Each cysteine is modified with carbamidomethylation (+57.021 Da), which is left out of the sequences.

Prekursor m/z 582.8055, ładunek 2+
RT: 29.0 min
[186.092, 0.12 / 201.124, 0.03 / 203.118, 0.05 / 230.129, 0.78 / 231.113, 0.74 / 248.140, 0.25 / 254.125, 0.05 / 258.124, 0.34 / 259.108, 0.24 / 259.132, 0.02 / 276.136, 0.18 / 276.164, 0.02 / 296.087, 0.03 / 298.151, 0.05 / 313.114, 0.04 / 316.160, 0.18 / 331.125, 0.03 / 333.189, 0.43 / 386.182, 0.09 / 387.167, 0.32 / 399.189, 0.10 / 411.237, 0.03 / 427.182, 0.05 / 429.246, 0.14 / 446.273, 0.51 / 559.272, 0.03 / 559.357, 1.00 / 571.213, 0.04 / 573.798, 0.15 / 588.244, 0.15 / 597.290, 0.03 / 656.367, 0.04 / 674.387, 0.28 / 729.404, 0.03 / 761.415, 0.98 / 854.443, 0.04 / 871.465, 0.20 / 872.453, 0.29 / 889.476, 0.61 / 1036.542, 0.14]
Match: QFQSDILGTR (confident)
Modifications: none
Calculated monoisotopic mass: 1163.5935 Da
Matched intensity: 75%
Backbone bonds with an ion: 8 of 9
Residues the ladder does not order: T9-R10
Assigned peaks:
[186.092, 0.12 [?] / 201.124, 0.03 [?] / 203.118, 0.05 [?] / 230.129, 0.78 [?] / 231.113, 0.74 [?] / 248.140, 0.25 [a2] / 254.125, 0.05 [?] / 258.124, 0.34 [b2-H2O] / 259.108, 0.24 [b2-NH3] / 259.132, 0.02 [?] / 276.136, 0.18 [b2] / 276.164, 0.02 [y2] / 296.087, 0.03 [?] / 298.151, 0.05 [?] / 313.114, 0.04 [internal QSD-H2O] / 316.160, 0.18 [y3-NH3] / 331.125, 0.03 [internal QSD] / 333.189, 0.43 [y3] / 386.182, 0.09 [b3-H2O] / 387.167, 0.32 [b3-NH3] / 399.189, 0.10 [?] / 411.237, 0.03 [?] / 427.182, 0.05 [?] / 429.246, 0.14 [y4-NH3] / 446.273, 0.51 [y4] / 559.272, 0.03 [?] / 559.357, 1.00 [y5] / 571.213, 0.04 [?] / 573.798, 0.15 [p-H2O++] / 588.244, 0.15 [b5-H2O] / 597.290, 0.03 [?] / 656.367, 0.04 [y6-H2O] / 674.387, 0.28 [y6] / 729.404, 0.03 [?] / 761.415, 0.98 [y7] / 854.443, 0.04 [?] / 871.465, 0.20 [y8-H2O] / 872.453, 0.29 [y8-NH3] / 889.476, 0.61 [y8] / 1036.542, 0.14 [y9]]

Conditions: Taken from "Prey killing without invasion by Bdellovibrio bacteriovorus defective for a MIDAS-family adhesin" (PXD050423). Proteomics of empty E. coli prey bdelloplasts left after predation by a Bdellovibrio bacteriovorus mutant lacking the MIDAS adhesin gene bd0875. The aim was to show that predator proteins secreted during failed invasion remain in the dead prey. A single enriched sample was analysed. The sample: organism: Escherichia coli prey with Bdellovibrio bacteriovorus predator; strain: B. bacteriovorus HD100 Δbd0875 on E. coli S17-1; material: empty bdelloplasts enriched by Percoll gradient; genotype: predator deletion of bd0875 (MIDAS adhesin). Digestion enzyme: trypsin. Spectra were acquired by HCD fragmentation; the instrument was Q Exactive.